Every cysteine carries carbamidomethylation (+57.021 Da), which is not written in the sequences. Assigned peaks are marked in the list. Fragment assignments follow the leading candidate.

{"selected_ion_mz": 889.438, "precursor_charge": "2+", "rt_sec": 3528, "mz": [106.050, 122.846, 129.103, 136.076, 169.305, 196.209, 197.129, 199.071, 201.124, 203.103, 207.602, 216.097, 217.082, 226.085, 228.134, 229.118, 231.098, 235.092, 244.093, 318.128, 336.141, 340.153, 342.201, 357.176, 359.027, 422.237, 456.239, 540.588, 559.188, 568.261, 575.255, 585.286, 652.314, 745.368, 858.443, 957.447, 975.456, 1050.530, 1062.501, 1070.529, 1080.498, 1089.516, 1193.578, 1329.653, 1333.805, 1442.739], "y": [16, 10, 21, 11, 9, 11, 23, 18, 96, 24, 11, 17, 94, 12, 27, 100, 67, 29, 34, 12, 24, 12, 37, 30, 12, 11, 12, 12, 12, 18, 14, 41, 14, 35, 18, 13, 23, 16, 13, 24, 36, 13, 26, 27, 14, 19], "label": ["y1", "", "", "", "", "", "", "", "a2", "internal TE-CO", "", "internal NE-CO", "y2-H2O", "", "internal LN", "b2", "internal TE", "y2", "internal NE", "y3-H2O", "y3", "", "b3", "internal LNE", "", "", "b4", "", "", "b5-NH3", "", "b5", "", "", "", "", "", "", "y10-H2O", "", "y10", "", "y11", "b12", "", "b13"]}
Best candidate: DLLNELGSTKEELTES [0.99]
Elemental formula: C74H124N18O32 | Monoisotopic mass: 1776.8629 Da | Explained intensity: 69% | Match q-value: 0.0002 | From protein: WD repeat-containing protein 11 (Wdr11, Q8K1X1) | Protein positions: 1208-1223 | Neutral mass: 1776.861 Da | Stretches of unproven order: D1-L2, G7-E12

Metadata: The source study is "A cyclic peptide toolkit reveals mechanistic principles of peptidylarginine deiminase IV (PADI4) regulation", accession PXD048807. Species of origin: Mus musculus. Sample details: strain: E14 mouse embryonic stem cells; material: cell lysate; genotype: stable expression of human PADI4; extract: cyclic peptide pull-down. The protease used was trypsin. Fragmentation was carried out by HCD, with Q Exactive as the instrument.